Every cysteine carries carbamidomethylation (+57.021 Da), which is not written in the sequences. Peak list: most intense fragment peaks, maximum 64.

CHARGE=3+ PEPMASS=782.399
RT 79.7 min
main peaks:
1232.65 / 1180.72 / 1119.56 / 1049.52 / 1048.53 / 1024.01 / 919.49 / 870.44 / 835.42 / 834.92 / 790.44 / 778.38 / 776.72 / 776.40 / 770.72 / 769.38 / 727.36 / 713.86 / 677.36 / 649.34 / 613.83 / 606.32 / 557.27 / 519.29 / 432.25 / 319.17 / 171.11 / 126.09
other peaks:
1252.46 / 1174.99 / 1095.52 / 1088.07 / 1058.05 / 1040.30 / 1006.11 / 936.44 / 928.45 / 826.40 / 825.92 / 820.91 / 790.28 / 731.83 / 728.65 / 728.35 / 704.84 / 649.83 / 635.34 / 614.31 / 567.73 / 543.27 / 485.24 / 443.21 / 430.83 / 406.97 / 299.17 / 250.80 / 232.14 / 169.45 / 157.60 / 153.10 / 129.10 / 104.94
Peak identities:
- 232.14: y2
- 319.17: y3
- 432.25: y4
- 519.29: y5
- 606.32: y6
- 677.36: y7
- 790.44: y8
- 919.49: y9
- 1048.53: y10
- 1119.56: y11
- 1232.65: y12
- 1024.01: y19(2+)
- 171.11: b1
- 299.17: b2
- 485.24: b4
- 727.36: b6
- 557.27: b9(2+)
- 613.83: b10(2+)
- 649.34: b11(2+)
- 713.86: b12(2+)
- 778.38: b13(2+)
- 834.92: b14(2+)
- 870.44: b15(2+)
- 1095.52: b9-H2O
- 704.84: b12-H2O(2+)
- 769.38: b13-H2O(2+)
- 825.92: b14-H2O(2+)
- 826.40: b14-NH3(2+)
- 776.40: precursor-H2O(3+)
- 776.72: precursor-NH3(3+)
- 443.21: int EELA
- 835.42: b14(2+) isotope
Call: [Acetyl]-KQADLEKEELAEELASSLSGR
Conf.: 99%
Other contenders: none
Chemical formula: C98H165N27O39
Intensity explained: 77%
Observed mass: 2344.175 Da
Order taken from the database: A3-D4, L5-E6, K7-E9, G20-R21

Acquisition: The material is from Homo sapiens. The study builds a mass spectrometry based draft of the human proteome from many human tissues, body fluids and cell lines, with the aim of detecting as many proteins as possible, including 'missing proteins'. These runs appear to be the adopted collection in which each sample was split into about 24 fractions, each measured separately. Digestion enzyme: trypsin. Ion dissociation was performed by HCD.